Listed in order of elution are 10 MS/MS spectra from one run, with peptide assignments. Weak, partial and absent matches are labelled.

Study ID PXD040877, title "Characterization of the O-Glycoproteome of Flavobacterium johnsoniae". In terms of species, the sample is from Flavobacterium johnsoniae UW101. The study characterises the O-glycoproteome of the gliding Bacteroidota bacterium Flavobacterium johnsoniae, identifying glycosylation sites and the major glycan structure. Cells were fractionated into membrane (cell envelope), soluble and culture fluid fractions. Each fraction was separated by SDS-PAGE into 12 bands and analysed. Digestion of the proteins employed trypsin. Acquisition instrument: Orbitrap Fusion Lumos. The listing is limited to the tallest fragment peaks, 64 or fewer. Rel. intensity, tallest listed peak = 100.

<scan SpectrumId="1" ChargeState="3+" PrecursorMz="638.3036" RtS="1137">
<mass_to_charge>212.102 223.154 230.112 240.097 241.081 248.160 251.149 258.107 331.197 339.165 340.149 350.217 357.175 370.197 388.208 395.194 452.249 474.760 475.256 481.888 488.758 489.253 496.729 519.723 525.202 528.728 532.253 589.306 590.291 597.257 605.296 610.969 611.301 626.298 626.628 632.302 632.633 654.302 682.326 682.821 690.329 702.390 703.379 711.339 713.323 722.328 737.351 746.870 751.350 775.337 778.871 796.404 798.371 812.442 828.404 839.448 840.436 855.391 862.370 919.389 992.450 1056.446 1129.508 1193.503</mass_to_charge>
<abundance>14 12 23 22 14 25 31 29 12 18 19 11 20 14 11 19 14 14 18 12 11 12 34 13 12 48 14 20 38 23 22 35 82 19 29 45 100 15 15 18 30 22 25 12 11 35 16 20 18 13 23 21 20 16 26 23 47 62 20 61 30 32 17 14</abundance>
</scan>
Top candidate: QEVIHLHHGSGGEHM(ox)TK - near certain
Molecular formula: C80H125N27O26S
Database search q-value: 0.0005
Protein match: Hydrogenase expression/formation protein HypE (Fjoh_3902, A5FD00)
Residues the ladder does not order: Q1-E2, H5-L6, G11-E13, T16-K17
Fragment matches:
mz,ion
248.160,y2
395.194,y3
532.253,y4
775.337,y7
862.370,y8
919.389,y9
1056.446,y10
528.728,y10++
1193.503,y11
597.257,y11++
722.328,y13++
778.871,y14++
828.404,y15++
258.107,b2
357.175,b3
331.197,y3-CH4SO
711.339,y7-CH4SO
798.371,y8-CH4SO
855.391,y9-CH4SO
992.450,y10-CH4SO
496.729,y10-CH4SO++
519.723,y10-H2O++
1129.508,y11-CH4SO
690.329,y13-CH4SO++
713.323,y13-H2O++
746.870,y14-CH4SO++
796.404,y15-CH4SO++
240.097,b2-H2O
241.081,b2-NH3
339.165,b3-H2O
340.149,b3-NH3
452.249,b4-H2O
589.306,b5-H2O
590.291,b5-NH3
702.390,b6-H2O
703.379,b6-NH3
839.448,b7-H2O
840.436,b7-NH3
488.758,b8-H2O++
489.253,b8-NH3++
682.326,b13-H2O++
682.821,b13-NH3++
751.350,b14-NH3++
230.112,a2
632.302,prec-H2O+++
632.633,prec-NH3+++
223.154,internal IH-CO
251.149,internal IH
350.217,internal VIH
388.208,internal HLH

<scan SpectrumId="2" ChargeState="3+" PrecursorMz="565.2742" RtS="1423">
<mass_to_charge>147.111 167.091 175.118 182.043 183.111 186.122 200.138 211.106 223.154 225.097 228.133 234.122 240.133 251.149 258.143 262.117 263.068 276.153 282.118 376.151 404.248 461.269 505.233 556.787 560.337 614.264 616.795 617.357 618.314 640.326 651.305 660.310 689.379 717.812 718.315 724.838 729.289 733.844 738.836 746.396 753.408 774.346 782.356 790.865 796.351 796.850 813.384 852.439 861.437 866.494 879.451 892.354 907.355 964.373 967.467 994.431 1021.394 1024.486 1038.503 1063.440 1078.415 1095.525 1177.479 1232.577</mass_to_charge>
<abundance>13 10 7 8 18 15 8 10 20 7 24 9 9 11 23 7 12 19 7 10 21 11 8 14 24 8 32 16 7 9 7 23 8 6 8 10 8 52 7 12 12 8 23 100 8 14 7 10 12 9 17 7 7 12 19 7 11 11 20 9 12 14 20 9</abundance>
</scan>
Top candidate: INFSH(cam)ADYEGVKEK - likely
Fragment matches:
mz,ion
147.111,y1
276.153,y2
404.248,y3
560.337,y5
689.379,y6
852.439,y7
967.467,y8
1038.503,y9
1232.577,y10
616.795,y10++
660.310,y11++
733.844,y12++
790.865,y13++
228.133,b2
258.143,y2-H2O
651.305,y11-H2O++
724.838,y12-H2O++
782.356,y13-NH3++
211.106,b2-NH3
200.138,a2
234.122,internal NF-CO
262.117,internal NF
282.118,internal SH(cam)

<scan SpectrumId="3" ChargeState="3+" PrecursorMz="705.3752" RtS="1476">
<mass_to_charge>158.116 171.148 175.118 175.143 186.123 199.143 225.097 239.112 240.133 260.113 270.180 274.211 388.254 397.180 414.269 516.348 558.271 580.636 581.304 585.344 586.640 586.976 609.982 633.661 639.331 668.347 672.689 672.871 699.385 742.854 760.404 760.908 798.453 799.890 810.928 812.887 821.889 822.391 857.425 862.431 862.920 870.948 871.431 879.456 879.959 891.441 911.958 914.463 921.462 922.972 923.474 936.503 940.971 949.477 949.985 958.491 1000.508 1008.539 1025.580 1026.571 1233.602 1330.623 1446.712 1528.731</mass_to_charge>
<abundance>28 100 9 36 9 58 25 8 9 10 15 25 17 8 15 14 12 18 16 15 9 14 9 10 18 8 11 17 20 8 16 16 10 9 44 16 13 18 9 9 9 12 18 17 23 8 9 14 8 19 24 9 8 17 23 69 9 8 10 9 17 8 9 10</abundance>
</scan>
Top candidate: unassigned

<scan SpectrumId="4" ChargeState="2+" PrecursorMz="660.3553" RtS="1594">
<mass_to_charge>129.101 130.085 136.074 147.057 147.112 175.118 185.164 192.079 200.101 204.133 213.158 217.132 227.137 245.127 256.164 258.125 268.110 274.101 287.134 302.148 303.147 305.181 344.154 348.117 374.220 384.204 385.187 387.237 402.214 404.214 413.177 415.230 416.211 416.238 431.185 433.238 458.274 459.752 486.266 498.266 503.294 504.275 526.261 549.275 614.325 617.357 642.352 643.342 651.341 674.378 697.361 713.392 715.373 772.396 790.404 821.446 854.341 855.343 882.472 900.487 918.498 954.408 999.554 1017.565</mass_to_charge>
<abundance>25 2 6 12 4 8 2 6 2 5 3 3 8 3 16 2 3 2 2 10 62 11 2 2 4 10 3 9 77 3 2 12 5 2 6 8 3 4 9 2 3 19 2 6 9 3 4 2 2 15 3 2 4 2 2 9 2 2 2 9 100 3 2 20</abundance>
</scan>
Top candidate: (carb)-MKVPFGIAQTGK - very likely
Molecular formula: C59H98N16O16S
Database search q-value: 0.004
Protein match: Glycine--tRNA ligase (glyQS, A5FLU2)
Residues the ladder does not order: M1-K2
Fragment matches:
mz,ion
147.112,y1
204.133,y2
305.181,y3
433.238,y4
504.275,y5
617.357,y6
674.378,y7
821.446,y8
918.498,y9
459.752,y9++
1017.565,y10
303.147,b2
402.214,b3
129.101,y1-H2O
130.085,y1-NH3
415.230,y4-H2O
416.211,y4-NH3
486.266,y5-H2O
900.487,y9-H2O
999.554,y10-H2O
384.204,b3-H2O
385.187,b3-NH3
147.057,a1
374.220,a3
200.101,internal AQ
217.132,internal PF-CO
245.127,internal PF
287.134,internal QTG
302.148,internal PFG
614.325,internal PFGIAQ

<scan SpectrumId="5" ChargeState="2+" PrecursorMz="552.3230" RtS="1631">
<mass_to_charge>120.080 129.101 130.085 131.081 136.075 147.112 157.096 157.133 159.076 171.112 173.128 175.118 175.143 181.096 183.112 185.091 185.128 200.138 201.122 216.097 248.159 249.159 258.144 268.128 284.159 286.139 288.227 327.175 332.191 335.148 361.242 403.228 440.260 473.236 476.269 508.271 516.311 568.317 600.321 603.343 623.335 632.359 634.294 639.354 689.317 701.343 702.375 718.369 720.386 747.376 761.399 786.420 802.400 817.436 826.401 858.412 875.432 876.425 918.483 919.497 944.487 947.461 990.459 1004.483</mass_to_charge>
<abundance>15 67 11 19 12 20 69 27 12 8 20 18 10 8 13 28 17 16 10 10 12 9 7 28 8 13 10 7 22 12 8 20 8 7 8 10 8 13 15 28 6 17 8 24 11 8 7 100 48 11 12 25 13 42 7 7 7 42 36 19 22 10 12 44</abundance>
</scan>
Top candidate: AIAKPFN(deam)LTK - very likely
Molecular formula: C52H86N12O14
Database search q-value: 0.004
Protein match: 3-hydroxyanthranilate 3,4-dioxygenase (nbaC, A5FKM0)
Residues the ladder does not order: A1-I2, A3-K4
Fragment matches:
mz,ion
147.112,y1
248.159,y2
361.242,y3
476.269,y4
623.335,y5
720.386,y6
185.128,b2
129.101,y1-H2O
130.085,y1-NH3
702.375,y6-H2O
157.133,a2
120.080,imm. F

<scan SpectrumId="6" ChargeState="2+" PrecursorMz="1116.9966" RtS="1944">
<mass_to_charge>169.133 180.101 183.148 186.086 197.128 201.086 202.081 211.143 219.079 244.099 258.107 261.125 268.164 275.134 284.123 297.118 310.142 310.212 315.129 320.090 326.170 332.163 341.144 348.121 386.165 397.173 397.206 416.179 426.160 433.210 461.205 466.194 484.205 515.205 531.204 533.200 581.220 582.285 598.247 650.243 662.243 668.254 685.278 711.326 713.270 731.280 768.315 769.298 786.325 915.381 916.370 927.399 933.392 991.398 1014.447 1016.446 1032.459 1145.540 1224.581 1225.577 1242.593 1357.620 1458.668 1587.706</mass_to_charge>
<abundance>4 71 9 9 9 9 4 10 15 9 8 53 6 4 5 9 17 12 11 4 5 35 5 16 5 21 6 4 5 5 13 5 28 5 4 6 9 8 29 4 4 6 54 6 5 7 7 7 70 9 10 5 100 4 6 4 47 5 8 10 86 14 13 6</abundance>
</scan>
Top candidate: IM(ox)AEGQETDPIVFTSNSSM(diox)K - very likely
Molecular formula: C92H149N23O37S2
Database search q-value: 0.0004
Protein match: T9SS C-terminal target domain-containing protein (Fjoh_3194, A5FF07)
Residues the ladder does not order: I1-M2, G5-Q6, M19-K20
Fragment matches:
mz,ion
310.142,y2
397.173,y3
484.205,y4
598.247,y5
685.278,y6
786.325,y7
933.392,y8
1032.459,y9
1145.540,y10
1242.593,y11
1357.620,y12
1458.668,y13
1587.706,y14
261.125,b2
332.163,b3
461.205,b4
991.398,b9
466.194,y4-H2O
581.220,y5-NH3
668.254,y6-NH3
768.315,y7-H2O
769.298,y7-NH3
915.381,y8-H2O
916.370,y8-NH3
1014.447,y9-H2O
1224.581,y11-H2O
1225.577,y11-NH3
197.128,b2-CH4SO
268.164,b3-CH4SO
397.206,b4-CH4SO
582.285,b6-CH4SO
711.326,b7-CH4SO
927.399,b9-CH4SO
433.210,a4
183.148,internal PI-CO
186.086,internal GQ
201.086,internal AE
202.081,internal SN
211.143,internal PI
219.079,internal M(ox)A
258.107,internal QE
297.118,internal EGQ-H2O
310.212,internal PIV
315.129,internal EGQ
326.170,internal DPI
348.121,internal M(ox)AE
386.165,internal AEGQ

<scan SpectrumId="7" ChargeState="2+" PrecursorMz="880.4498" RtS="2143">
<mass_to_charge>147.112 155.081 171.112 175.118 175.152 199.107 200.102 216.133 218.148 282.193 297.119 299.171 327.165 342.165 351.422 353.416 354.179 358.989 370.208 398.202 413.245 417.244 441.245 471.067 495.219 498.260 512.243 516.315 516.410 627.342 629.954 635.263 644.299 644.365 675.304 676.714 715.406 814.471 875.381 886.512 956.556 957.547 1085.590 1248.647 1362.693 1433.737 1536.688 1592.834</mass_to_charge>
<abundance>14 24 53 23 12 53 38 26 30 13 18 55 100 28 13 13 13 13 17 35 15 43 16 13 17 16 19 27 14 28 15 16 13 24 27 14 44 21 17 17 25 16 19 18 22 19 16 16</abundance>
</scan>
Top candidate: (+26)-TAQANYEAAVAQVAQAK - likely
Fragment matches:
mz,ion
147.112,y1
218.148,y2
417.244,y4
516.315,y5
644.365,y6
715.406,y7
814.471,y8
956.556,y10
1085.590,y11
1248.647,y12
1362.693,y13
1433.737,y14
199.107,b2
327.165,b3
398.202,b4
512.243,b5
675.304,b6
875.381,b8
627.342,y6-NH3
495.219,b5-NH3
171.112,a2
299.171,a3
370.208,a4
200.102,internal AQ

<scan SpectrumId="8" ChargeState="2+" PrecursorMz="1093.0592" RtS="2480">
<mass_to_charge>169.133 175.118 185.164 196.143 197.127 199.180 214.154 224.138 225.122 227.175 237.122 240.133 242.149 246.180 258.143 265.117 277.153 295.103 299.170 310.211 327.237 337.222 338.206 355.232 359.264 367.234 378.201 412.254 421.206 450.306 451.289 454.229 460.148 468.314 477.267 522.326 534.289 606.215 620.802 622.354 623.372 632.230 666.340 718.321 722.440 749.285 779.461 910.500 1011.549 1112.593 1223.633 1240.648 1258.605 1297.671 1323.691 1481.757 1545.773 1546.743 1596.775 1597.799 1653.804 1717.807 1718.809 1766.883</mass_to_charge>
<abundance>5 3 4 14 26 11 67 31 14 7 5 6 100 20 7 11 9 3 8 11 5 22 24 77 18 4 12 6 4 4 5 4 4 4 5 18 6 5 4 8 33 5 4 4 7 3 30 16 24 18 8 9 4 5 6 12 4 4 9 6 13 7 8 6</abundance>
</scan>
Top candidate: QLILGN(deam)GTM(ox)QTTMGVTYLVK - very likely
Molecular formula: C95H161N23O31S2
Protein match: Hypothetical lipoprotein (Fjoh_2276, A5FHL8)
Residues the ladder does not order: Q1-L2, G5-M9, V19-K20
Fragment matches:
mz,ion
246.180,y2
359.264,y3
522.326,y4
623.372,y5
722.440,y6
779.461,y7
910.500,y8
1011.549,y9
1112.593,y10
1240.648,y11
1717.807,y16
242.149,b2
355.232,b3
468.314,b4
1223.633,y11-NH3
1323.691,y12-CH4SO
1481.757,y14-CH4SO
1596.775,y15-CH4SO
1653.804,y16-CH4SO
1766.883,y17-CH4SO
224.138,b2-H2O
225.122,b2-NH3
337.222,b3-H2O
338.206,b3-NH3
450.306,b4-H2O
451.289,b4-NH3
622.354,b6-H2O
214.154,a2
327.237,a3
199.180,internal LI-CO
227.175,internal LI
237.122,internal TY-CO
240.133,internal GVT-H2O
258.143,internal GVT
265.117,internal TY
277.153,internal YL
378.201,internal TYL
421.206,internal GVTY
477.267,internal VTYL
1718.809,y16 13C

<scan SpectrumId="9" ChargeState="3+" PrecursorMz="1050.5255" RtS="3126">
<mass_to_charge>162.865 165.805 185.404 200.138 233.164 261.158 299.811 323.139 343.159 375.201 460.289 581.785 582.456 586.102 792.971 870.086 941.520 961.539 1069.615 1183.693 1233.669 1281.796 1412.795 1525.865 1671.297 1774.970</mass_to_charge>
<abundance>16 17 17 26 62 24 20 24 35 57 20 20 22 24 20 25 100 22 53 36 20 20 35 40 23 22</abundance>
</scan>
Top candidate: FLNIDSNNN(deam)GSAQTFIETIKPFLVFYR - toss-up or FLNIDSNN(deam)NGSAQTFIETIKPFLVFYR - long shot or FLNIDSN(deam)NNGSAQTFIETIKPFLVFYR - long shot
Fragment matches, taking the likeliest candidate:
mz,ion
941.520,y7
1069.615,y8
1412.795,y11
1525.865,y12
261.158,b2
375.201,b3
233.164,a2
343.159,internal NID

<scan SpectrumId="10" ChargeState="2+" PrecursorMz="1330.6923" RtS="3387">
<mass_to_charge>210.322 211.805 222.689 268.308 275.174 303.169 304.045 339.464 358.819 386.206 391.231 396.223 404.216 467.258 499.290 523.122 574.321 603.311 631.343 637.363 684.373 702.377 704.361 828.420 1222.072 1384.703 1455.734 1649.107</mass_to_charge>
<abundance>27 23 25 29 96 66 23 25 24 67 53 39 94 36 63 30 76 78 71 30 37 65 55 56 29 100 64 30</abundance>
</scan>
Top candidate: (+26)-YITIGGAGSLFVAPGLQAVDTPDFPK - toss-up
Fragment matches:
mz,ion
391.231,y3
603.311,y5
704.361,y6
1384.703,y13
1455.734,y14
303.169,b2
404.216,b3
574.321,b5
631.343,b6
702.377,b7
386.206,b3-H2O
499.290,b4-H2O
684.373,b7-H2O
828.420,b9-H2O
275.174,a2
396.223,internal PGLQ
467.258,internal PGLQA